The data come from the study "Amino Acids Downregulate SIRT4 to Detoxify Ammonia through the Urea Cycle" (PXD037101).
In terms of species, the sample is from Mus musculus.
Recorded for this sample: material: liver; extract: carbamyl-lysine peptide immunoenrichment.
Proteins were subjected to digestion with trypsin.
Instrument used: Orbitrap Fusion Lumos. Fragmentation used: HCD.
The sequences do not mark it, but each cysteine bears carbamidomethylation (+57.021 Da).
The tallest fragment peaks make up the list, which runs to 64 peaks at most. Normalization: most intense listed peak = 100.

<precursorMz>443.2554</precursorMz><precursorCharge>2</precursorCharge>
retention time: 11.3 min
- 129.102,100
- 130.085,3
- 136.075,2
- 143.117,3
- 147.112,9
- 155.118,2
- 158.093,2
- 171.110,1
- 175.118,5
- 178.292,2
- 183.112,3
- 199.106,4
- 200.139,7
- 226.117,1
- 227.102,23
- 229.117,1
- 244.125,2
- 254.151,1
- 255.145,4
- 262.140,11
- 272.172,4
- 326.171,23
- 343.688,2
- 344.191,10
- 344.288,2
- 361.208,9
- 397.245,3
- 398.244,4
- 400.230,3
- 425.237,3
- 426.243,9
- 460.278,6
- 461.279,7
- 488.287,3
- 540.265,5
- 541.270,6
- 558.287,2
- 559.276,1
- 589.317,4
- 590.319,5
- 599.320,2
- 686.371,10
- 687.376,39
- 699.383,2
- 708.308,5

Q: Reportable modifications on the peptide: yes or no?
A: No modification to report.

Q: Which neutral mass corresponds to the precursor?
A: That works out to 884.496 Da: (m/z − 1.00728) × 2.

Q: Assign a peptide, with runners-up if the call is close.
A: AKPEVVDK
Conf.: very strong

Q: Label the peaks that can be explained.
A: {"y1-H2O": 129.10, "internal PEV": 326.17, "y2": 262.14, "y6": 686.37, "y1": 147.11, "y3": 361.21, "b2": 200.14, "y4": 460.28, "internal PEVVD": 540.27, "y5": 589.32, "y1-NH3": 130.09, "b2-NH3": 183.11, "internal PEVV": 425.24, "y6^2": 343.69, "y2-H2O": 244.13, "b5-H2O^2": 254.15}

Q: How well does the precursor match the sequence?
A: The computed m/z is 443.2556; the error is therefore -0.5 ppm.

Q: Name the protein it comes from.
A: 3-ketodihydrosphingosine reductase (Kdsr, Q6GV12), residues 323 to 330.

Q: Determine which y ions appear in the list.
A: y1, y2, y3, y4, y5 and y6.

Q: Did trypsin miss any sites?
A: No, none.